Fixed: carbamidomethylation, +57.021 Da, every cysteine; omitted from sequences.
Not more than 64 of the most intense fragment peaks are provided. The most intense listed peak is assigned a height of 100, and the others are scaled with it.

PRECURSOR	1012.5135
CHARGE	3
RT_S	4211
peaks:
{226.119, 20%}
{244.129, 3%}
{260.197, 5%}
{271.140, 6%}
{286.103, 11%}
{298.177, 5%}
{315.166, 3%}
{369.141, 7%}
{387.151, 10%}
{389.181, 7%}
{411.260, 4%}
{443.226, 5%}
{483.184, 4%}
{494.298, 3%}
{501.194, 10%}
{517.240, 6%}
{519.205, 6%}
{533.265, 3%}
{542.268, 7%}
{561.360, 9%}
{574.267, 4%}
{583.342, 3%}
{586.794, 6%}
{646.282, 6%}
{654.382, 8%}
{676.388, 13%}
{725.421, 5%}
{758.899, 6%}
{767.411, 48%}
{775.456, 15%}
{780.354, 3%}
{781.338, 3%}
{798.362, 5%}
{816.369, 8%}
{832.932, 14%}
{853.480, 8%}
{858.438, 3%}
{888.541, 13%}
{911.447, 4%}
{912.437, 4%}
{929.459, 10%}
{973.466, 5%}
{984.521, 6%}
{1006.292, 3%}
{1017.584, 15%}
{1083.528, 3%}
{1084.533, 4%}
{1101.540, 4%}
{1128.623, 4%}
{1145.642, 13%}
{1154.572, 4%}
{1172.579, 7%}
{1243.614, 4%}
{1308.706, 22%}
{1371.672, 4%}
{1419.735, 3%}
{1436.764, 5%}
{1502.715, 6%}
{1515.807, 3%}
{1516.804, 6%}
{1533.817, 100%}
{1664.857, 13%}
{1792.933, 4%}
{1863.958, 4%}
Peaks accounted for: 260.197 y2 +LK, 561.360 y5 +STL, 676.388 y6 +D, 775.456 y7 +V, 888.541 y8 +I, 1017.584 y9 +E, 1145.642 y10 +Q, 1308.706 y11 +Y, 1436.764 y12 +Q, 1533.817 y13 +P, 767.411 y13²⁺, 1664.857 y14 +M, 832.932 y14²⁺, 1863.958 y16 +AQ, 519.205 b5, 816.369 b8 +PSL, 929.459 b9 +I, 1101.540 b11 +TA, 1172.579 b12 +A, 1243.614 b13 +A, 1371.672 b14 +Q, 1502.715 b15 +M, 1128.623 y10-NH3, 1419.735 y12-NH3, 1515.807 y13-H2O, 758.899 y13-NH3²⁺, 286.103 b3-H2O, 387.151 b4-H2O, 501.194 b5-H2O, 798.362 b8-H2O, 911.447 b9-H2O, 912.437 b9-NH3, 1083.528 b11-H2O, 1154.572 b12-H2O, 226.119 PQ internal, 244.129 TAA internal, 271.140 AAQ internal, 298.177 PSL internal, 315.166 TAAA internal, 389.181 PQY internal, 411.260 PSLI internal, 517.240 PQYQ internal, 583.342 PSLITA internal, 646.282 PQYQE internal, 1084.533 b11-H2O iso1, 1516.804 y13-H2O iso1
Call: DSTTNPSLITAAAQMPQYQEIVDSTLLK [99%]
Calculated monoisotopic mass: 3034.5169 Da
Matched intensity: 85%
Bond coverage: 17 of 27
Protein: Transaldolase (tal, P72797)
Species: Synechocystis sp.
Order not fixed by the main ion series: D1-N5, P6-L8, T10-A11, S24-L26, L27-K28

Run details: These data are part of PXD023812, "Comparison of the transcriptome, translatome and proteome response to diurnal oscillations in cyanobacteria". The sample derives from Synechocystis sp. PCC 6803 substr. GT-I. The sample: strain: PCC 6803 substrain GT-I; material: cells; medium: BG-11; setting: turbidostat photobioreactor, artificial day-night light regime, 7% CO2. Proteolysis: trypsin. Data were collected with HCD fragmentation on Q Exactive HF.